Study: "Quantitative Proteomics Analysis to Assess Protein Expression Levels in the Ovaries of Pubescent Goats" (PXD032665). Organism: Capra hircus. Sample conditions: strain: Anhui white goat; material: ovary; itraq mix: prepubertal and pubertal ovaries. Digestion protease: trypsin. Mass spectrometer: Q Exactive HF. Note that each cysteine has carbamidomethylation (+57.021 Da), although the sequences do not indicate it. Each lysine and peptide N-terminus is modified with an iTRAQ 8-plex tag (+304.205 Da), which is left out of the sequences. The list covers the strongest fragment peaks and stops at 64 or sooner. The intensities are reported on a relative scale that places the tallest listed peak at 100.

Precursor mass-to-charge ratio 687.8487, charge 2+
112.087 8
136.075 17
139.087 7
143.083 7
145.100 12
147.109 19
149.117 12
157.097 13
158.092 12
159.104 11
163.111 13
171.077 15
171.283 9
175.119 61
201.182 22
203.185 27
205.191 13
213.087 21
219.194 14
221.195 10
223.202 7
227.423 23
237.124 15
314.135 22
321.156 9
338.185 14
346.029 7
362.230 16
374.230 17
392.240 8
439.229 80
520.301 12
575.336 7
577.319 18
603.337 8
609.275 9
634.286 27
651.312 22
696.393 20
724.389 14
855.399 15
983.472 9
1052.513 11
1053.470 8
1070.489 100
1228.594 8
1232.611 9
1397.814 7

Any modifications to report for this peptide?
No, none.

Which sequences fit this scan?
{"SQGFPDTYR": "almost certain, 99%"}

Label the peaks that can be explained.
{"112.087": "imm R-NH3", "136.075": "imm Y", "158.092": "y1-NH3", "175.119": "y1", "314.135": "internal PDT", "321.156": "y2-NH3", "338.185": "y2", "392.240": "b1", "439.229": "y3", "520.301": "b2", "577.319": "b3", "634.286": "y5-NH3", "651.312": "y5", "696.393": "a4", "724.389": "b4", "855.399": "y7", "983.472": "y8"}

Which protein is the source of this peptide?
DNA (cytosine-5)-methyltransferase (A0A8C2RLM9), residues 1698 to 1706 (shared; other genes: 4).

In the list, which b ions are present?
b1, b2, b3 and b4.

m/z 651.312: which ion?
The peak at m/z 651.312 is the ion y5, which here means the last 5 residues (PDTYR), charge 1+.

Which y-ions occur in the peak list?
y1, y2, y3, y5, y7 and y8.